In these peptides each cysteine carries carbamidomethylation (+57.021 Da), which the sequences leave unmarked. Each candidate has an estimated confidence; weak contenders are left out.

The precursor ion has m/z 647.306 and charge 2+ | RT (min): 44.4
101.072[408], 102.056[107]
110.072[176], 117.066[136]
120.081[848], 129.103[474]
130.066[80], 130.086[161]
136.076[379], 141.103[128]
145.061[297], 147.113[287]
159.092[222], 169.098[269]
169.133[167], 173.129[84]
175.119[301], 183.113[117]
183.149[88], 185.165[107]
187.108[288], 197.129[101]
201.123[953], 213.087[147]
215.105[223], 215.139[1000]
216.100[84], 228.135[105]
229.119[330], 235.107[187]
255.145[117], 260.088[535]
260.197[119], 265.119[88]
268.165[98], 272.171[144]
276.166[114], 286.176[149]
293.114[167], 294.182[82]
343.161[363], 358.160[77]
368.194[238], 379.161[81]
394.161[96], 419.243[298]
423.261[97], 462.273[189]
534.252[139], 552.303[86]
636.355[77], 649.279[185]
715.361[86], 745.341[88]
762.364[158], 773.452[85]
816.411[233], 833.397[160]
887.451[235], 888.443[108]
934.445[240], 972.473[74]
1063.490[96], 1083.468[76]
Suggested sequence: SGDFATYEYLK
Probability correct: 0.99
Molecular formula: C60H84N12O20 | Calculated monoisotopic mass: 1292.5925 Da | Intensity explained: 31% | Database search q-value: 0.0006 | Measured neutral mass: 1292.597 Da | Cleavage: one end was not made by the enzyme | Order not fixed by the main ion series: S1-G2
Identified fragments:
101.072[408] (?), 102.056[107] (immonium E)
110.072[176] (?), 117.066[136] (a2)
120.081[848] (immonium F), 129.103[474] (y1-H2O)
130.066[80] (?), 130.086[161] (y1-NH3)
136.076[379] (immonium Y), 141.103[128] (?)
145.061[297] (b2), 147.113[287] (y1)
159.092[222] (?), 169.098[269] (?)
169.133[167] (?), 173.129[84] (?)
175.119[301] (?), 183.113[117] (?)
183.149[88] (?), 185.165[107] (?)
187.108[288] (?), 197.129[101] (?)
201.123[953] (?), 213.087[147] (?)
215.105[223] (?), 215.139[1000] (?)
216.100[84] (?), 228.135[105] (?)
229.119[330] (?), 235.107[187] (?)
255.145[117] (?), 260.088[535] (b3)
260.197[119] (y2), 265.119[88] (?)
268.165[98] (?), 272.171[144] (?)
276.166[114] (?), 286.176[149] (?)
293.114[167] (?), 294.182[82] (?)
343.161[363] (?), 358.160[77] (?)
368.194[238] (?), 379.161[81] (?)
394.161[96] (internal TYE), 419.243[298] (?)
423.261[97] (y3), 462.273[189] (?)
534.252[139] (?), 552.303[86] (y4)
636.355[77] (?), 649.279[185] (?)
715.361[86] (y5), 745.341[88] (?)
762.364[158] (?), 773.452[85] (?)
816.411[233] (y6), 833.397[160] (?)
887.451[235] (y7), 888.443[108] (?)
934.445[240] (?), 972.473[74] (?)
1063.490[96] (?), 1083.468[76] (?)

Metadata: Digest: trypsin. Fragment ions were generated by HCD.